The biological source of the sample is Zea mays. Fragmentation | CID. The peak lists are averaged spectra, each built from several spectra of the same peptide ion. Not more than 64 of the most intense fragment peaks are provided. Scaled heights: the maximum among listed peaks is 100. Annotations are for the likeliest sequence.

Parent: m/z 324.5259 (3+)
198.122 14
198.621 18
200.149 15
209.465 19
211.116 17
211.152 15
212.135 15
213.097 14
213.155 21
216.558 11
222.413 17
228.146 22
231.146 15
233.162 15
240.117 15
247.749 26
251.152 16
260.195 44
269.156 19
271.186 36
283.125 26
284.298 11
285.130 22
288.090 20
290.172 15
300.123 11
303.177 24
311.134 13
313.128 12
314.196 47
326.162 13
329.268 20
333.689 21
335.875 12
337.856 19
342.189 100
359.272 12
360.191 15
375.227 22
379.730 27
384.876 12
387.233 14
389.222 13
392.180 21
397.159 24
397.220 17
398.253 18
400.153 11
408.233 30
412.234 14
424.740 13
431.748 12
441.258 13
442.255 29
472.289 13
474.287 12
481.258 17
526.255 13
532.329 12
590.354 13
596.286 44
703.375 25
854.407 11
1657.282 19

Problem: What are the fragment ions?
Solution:
y2 +LK: 260.20
y3 +V: 359.27
y4 +D: 474.29
y8 2+: 408.23
b2 +RA: 228.15
b3 +N: 342.19
b4 +V: 441.26
b2-NH3: 211.12
b5-NH3: 481.26
b6-NH3: 596.29
a2: 200.15
a3: 314.20

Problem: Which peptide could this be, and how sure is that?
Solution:
- RANVGDVLK (confidence 0.99)